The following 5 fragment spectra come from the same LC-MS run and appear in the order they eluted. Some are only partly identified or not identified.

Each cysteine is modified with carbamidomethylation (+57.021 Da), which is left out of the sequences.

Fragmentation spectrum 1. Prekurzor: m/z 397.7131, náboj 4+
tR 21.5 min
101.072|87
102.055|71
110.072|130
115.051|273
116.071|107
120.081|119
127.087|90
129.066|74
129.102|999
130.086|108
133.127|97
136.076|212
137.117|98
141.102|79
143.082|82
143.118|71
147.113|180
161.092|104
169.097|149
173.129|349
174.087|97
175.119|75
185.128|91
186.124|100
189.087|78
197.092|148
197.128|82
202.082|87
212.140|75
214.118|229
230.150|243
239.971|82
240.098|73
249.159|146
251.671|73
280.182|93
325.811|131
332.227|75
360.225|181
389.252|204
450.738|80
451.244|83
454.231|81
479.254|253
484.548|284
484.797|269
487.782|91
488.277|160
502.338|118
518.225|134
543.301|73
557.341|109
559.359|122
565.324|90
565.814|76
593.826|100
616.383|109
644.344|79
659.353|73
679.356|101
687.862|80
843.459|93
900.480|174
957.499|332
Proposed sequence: VNSTTKPEDGGLKKN - high, 99%
Precursor mass error: -2.0 ppm
Explained peaks:
102.06 → imm E
115.05 → y1-H2O
186.12 → a2
197.09 → b2-NH3
214.12 → b2
251.67 → y4(2+)
280.18 → y5(2+)
389.25 → y3
479.25 → y9(2+)
502.34 → y4
543.30 → y10(2+)
559.36 → y5
593.83 → y11(2+)
616.38 → y6
644.34 → y12(2+)
679.36 → y13-NH3(2+)
687.86 → y13(2+)
957.50 → y9

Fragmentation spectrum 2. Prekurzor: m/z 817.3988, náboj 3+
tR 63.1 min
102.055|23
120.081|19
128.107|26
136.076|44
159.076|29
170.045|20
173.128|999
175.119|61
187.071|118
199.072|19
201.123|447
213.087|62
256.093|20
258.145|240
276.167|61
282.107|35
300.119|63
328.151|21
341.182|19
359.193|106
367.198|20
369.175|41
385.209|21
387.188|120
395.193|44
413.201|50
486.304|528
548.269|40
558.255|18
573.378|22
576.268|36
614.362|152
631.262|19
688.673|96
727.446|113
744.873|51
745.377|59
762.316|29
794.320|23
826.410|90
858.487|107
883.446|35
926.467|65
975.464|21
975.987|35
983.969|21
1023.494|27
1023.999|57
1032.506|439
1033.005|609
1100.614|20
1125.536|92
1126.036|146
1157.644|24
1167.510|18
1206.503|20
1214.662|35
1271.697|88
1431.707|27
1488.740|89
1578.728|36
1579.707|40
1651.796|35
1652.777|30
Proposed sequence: SIGEPDSLYGCGGGKMLQ[Deamidated]PITRL - fairly high, 85%
Precursor mass error: -9.6 ppm
Explained peaks:
102.06 → imm E
136.08 → imm Y
159.08 → internal GE-CO
173.13 → a2
187.07 → internal GE
201.12 → b2
258.15 → b3
369.18 → b4-H2O
387.19 → b4
413.20 → internal PDSL
744.87 → y14(2+)
745.38 → y14(2+)+i
826.41 → y15(2+)
926.47 → y17(2+)
975.46 → y18-NH3(2+)
983.97 → y18(2+)
1023.49 → y19-H2O(2+)
1024.00 → y19-NH3(2+)
1032.51 → y19(2+)
1033.01 → y19(2+)+i
1125.54 → y21(2+)
1126.04 → y21(2+)+i
1157.64 → y10
1214.66 → y11
1271.70 → y12
1431.71 → y13
1488.74 → y14
1651.80 → y15

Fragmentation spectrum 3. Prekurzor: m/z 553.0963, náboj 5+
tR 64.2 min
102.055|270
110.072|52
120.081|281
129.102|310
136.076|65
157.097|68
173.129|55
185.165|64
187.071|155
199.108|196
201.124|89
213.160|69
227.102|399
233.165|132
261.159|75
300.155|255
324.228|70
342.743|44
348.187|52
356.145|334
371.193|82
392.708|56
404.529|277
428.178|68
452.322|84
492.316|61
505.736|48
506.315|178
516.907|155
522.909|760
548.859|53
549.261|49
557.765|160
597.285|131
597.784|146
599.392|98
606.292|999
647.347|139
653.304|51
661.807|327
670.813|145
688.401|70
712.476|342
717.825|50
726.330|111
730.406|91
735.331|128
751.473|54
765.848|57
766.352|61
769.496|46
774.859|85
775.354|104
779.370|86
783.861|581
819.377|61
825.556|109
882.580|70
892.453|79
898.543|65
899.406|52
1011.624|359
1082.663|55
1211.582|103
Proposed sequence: FLKPLLIGELAPEEPSQDHGKN[Deamidated]SKI - low, 50% / FLKPLLIGELAPEEPSQ[Deamidated]DHGKNSKI - low, 40%
Localization is not certain.
Explained peaks (first sequence):
102.06 → imm E
110.07 → imm H
120.08 → imm F
233.17 → a2
261.16 → b2
300.16 → internal IGE
324.23 → internal PLL
356.15 → internal PEE
371.19 → internal GELA
428.18 → internal PSQD
452.32 → internal LKPL
506.32 → b9(2+)
522.91 → y14(3+)
549.26 → y10-NH3(2+)
597.78 → y11-NH3(2+)
599.39 → b5
670.81 → y12(2+)
712.48 → b6
726.33 → y13-H2O(2+)
774.86 → y14-H2O(2+)
775.35 → y14-NH3(2+)
783.86 → y14(2+)
819.38 → y15(2+)
825.56 → b7
882.58 → b8
1011.62 → b9
1211.58 → y11

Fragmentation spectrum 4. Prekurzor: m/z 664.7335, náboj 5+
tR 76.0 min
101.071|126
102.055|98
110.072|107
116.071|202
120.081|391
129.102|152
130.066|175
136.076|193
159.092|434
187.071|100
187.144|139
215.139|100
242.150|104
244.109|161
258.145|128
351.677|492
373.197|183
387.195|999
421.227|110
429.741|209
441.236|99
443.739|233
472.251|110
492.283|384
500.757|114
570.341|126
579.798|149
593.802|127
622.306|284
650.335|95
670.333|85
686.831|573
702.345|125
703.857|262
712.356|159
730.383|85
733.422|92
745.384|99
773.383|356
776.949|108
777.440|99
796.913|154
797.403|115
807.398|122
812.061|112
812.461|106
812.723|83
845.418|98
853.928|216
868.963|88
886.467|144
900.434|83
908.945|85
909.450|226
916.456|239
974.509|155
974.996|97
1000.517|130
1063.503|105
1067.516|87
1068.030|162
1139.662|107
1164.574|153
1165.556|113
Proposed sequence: FRHFNALGGWGELQN[Deamidated]SVKTFGETHPFTKL - fairly high, 85%
Precursor mass error: -7.9 ppm
Explained peaks:
101.07 → imm Q
102.06 → imm E
110.07 → imm H
120.08 → imm F
159.09 → imm W
187.07 → internal GE
242.15 → internal LQ
244.11 → internal GW
351.68 → b5(2+)
387.20 → b6(2+)
441.24 → b3
443.74 → b7(2+)
472.25 → b8(2+)
500.76 → b9(2+)
579.80 → y10-H2O(2+)
593.80 → b10(2+)
622.31 → b11(2+)
686.83 → b12(2+)
702.35 → b5
745.38 → a6
773.38 → b6
807.40 → b14(2+)
812.06 → y22(3+)
845.42 → y15-NH3(2+)
853.93 → y15(2+)
886.47 → b7
909.45 → y16-NH3(2+)
974.51 → y17(2+)
1000.52 → b9
1165.56 → b21-H2O(2+)

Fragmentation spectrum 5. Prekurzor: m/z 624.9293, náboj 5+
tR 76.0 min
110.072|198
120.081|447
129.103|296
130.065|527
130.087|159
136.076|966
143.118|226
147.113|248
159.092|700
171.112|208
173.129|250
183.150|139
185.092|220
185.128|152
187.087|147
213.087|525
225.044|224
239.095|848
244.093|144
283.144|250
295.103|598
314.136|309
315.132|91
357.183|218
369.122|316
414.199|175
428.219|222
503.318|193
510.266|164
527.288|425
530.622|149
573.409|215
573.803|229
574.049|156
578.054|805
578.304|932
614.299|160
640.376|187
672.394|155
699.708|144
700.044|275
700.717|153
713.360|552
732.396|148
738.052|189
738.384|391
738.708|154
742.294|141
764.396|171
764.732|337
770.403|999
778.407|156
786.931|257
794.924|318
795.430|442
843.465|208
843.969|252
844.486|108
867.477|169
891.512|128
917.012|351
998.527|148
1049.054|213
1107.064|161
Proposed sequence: VADQLWVPDTYFLNDKKSFVHGVTVKN - fairly high, 90%
Precursor mass error: +0.7 ppm
Explained peaks:
110.07 → imm H
120.08 → imm F
136.08 → imm Y
143.12 → a2
159.09 → imm W
171.11 → b2
314.14 → internal PDT
315.13 → internal ADQ
414.20 → b4
527.29 → b5
672.39 → y12(2+)
699.71 → y18(3+)
700.04 → y18(3+)+i
713.36 → b6
738.05 → y19(3+)
738.38 → y19(3+)+i
770.40 → y20(3+)
778.41 → y14-NH3(2+)
786.93 → y14(2+)
843.47 → y15(2+)
843.97 → y15(2+)+i
917.01 → y16(2+)
998.53 → y17(2+)
1049.05 → y18(2+)

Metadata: Material from Homo sapiens was analysed. Sample details: strain: Jurkat; extract: K-GG peptide immunoprecipitation; method: SILAC triple labelling (light/medium/heavy), basic reversed-phase fractionation; fraction: basic reversed-phase fraction 8. Fragment ions were generated by HCD.